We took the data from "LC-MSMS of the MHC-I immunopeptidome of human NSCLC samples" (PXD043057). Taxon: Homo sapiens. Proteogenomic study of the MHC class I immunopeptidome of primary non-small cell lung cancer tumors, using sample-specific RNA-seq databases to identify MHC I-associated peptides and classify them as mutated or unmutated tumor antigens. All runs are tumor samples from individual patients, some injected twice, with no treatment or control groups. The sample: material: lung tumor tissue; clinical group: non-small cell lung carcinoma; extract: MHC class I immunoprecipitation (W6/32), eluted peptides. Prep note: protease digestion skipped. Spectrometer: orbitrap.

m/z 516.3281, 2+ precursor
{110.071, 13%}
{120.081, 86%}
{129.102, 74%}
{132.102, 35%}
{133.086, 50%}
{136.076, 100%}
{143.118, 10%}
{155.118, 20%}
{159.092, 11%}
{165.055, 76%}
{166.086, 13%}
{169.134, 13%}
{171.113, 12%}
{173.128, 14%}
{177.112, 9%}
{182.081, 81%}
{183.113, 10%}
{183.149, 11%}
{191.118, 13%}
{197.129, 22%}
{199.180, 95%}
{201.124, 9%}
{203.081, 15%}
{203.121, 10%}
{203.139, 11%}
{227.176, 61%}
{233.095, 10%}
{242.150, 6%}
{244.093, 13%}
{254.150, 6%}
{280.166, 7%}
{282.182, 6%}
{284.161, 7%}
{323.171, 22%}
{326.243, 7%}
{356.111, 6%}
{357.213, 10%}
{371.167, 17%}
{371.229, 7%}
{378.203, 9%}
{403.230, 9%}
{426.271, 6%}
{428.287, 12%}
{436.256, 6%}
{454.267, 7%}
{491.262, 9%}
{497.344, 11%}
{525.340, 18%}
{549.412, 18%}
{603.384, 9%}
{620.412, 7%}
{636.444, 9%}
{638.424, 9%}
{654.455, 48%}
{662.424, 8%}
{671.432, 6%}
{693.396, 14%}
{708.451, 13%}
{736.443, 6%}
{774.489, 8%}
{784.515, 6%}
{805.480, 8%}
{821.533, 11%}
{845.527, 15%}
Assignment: LLVKLSPVY - strong, 95%
Modified residues: none; Molecular formula: C51H86N10O12; Precursor error: -1.0 ppm; Organism: Homo sapiens; Precursor neutral mass: 1030.642 Da
Assigned peaks: 136.076 -> Imm-Y | 199.180 -> a2 | 182.081 -> y1 | 227.176 -> b2 | 654.455 -> b6 | 549.412 -> b5-H2O | 428.287 -> internal VKLS | 378.203 -> y3 | 636.444 -> b6-H2O | 805.480 -> y7 | 326.243 -> b3 | 284.161 -> internal SPV | 426.271 -> internal KLSP